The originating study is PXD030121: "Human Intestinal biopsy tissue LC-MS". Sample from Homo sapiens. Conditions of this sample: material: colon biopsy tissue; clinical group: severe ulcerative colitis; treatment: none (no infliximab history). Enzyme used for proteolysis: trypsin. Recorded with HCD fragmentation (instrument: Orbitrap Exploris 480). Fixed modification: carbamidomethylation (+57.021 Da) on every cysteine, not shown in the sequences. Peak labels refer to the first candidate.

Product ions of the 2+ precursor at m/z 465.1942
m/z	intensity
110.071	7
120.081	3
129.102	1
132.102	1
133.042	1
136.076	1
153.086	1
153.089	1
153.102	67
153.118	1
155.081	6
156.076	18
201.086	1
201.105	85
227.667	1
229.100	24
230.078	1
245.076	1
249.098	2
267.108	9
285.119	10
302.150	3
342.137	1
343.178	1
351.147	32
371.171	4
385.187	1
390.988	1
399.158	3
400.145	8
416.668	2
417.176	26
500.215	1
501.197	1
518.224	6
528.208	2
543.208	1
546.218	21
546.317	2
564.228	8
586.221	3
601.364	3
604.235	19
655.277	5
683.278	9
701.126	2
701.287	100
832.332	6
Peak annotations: 110.071 [imm(H)], 120.081 [imm(F)], 155.081 [internal-PG], 156.076 [y1+], 201.105 [a2+], 229.100 [b2+], 245.076 [internal-DE], 267.108 [y2-H2O+], 285.119 [y2+], 302.150 [internal-PGF], 351.147 [y6++], 400.145 [y3+], 416.668 [y7++], 417.176 [internal-PGFD], 546.218 [internal-PGFDE], 586.221 [y5-H2O+], 604.235 [y5+], 683.278 [y6-H2O+], 701.287 [y6+], 832.332 [y7+]
Rank 1: PMPGFDEH
Match confidence: 99%
PTMs: none; Chemical formula: C41H56N10O13S; Theoretical neutral mass: 928.3749 Da; Intensity explained: 76%; Cleavages seen: 6 of 7; Species: Homo sapiens; Neutral mass: 928.374 Da; Peptide ends: one end was not made by the enzyme